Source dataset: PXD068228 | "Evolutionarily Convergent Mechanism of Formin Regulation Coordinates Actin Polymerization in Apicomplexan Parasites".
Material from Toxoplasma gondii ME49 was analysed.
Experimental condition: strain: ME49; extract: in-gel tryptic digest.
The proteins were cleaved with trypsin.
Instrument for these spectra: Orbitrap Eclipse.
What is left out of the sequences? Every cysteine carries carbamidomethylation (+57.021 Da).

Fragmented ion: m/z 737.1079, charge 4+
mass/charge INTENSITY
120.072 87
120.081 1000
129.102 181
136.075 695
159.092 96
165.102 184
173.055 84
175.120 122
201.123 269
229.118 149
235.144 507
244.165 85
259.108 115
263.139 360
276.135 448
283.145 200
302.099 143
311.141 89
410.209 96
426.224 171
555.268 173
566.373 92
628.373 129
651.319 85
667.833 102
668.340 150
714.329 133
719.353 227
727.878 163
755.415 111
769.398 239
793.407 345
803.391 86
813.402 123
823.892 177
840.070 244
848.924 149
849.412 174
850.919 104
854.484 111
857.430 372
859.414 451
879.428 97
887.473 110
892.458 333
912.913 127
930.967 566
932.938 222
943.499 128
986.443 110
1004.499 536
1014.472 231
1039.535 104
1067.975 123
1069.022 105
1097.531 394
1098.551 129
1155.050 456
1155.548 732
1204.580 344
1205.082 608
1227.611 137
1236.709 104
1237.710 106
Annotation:
| m/z | ion |
|---|---|
| 175.120 | y1 +R |
| 426.224 | y3 +HN |
| 555.268 | y4 +E |
| 769.398 | y6 +TI |
| 1227.611 | y10 |
| 727.878 | y12 2+ +AR |
| 793.407 | y13 2+ +M |
| 857.430 | y14 2+ +Q |
| 930.967 | y15 2+ +F |
| 1004.499 | y16 2+ +F |
| 1069.022 | y17 2+ +E |
| 1097.531 | y18 2+ +G |
| 1155.050 | y19 2+ +D |
| 1204.580 | y20 2+ +V |
| 803.391 | y20 3+ |
| 263.139 | b2 +VY |
| 410.209 | b3 +F |
| 651.319 | y5-NH3 |
| 848.924 | y14-NH3 2+ |
| 235.144 | a2 |
| 173.055 | DG internal |
| 201.123 | VT internal |
| 276.135 | FQ internal |
| 283.145 | YF-CO internal |
| 302.099 | DGE internal |
| 311.141 | YF internal |
| 120.081 | imm. F |
| 136.075 | imm. Y |
| 1155.548 | y19 2+ iso1 |
| 1205.082 | y20 2+ iso1 |
Best match: VYFQVDGEFFQMARPDFVTIEHNR, probability 0.99
Chemical formula: C135H193N35O38S; Precursor error: +2.0 ppm; Backbone bonds with an ion: 16 of 23; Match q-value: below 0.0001; Species: Toxoplasma gondii; Precursor neutral mass: 2944.402 Da; Order taken from the database: V1-Y2, A13-R14, P15-V18, T19-I20, H22-N23